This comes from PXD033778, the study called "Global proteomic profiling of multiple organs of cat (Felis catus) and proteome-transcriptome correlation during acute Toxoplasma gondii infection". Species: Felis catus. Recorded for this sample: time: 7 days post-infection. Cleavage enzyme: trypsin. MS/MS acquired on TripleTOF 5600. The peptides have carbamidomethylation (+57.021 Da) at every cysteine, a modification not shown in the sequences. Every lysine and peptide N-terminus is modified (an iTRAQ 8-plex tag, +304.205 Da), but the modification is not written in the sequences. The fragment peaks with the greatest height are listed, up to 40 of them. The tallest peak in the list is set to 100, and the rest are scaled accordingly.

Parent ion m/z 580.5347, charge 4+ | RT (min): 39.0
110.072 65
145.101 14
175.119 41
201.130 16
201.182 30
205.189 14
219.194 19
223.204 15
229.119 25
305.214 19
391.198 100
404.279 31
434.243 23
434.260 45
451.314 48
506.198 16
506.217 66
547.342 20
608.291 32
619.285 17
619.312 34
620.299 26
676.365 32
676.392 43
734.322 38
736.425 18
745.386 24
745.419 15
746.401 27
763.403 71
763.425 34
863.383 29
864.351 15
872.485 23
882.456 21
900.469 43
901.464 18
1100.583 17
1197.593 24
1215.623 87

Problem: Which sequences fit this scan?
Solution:
- ELESHISDLQEDLDSER | 99%

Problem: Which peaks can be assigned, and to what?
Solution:
immonium H	110.07
y1	175.12
int(DL)	229.12
cleaved tag	305.21
y3	391.20
b1	434.26
y4	506.22
b2	547.34
y5	619.31
b3	676.39
y6	734.32
b4-H2O	745.42
b4	763.40
y7	863.38
a5	872.49
b5-H2O	882.46
b5	900.47
b5 13C	901.46
b7	1100.58
b8-H2O	1197.59
b8	1215.62

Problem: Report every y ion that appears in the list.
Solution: y1, y3, y4, y5, y6 and y7.

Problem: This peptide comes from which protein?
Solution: Myosin heavy chain 11 (MYH11, A0ABI7XLU1), residues 1122 to 1138.

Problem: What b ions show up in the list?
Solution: b1, b2, b3, b4, b5, b7 and b8.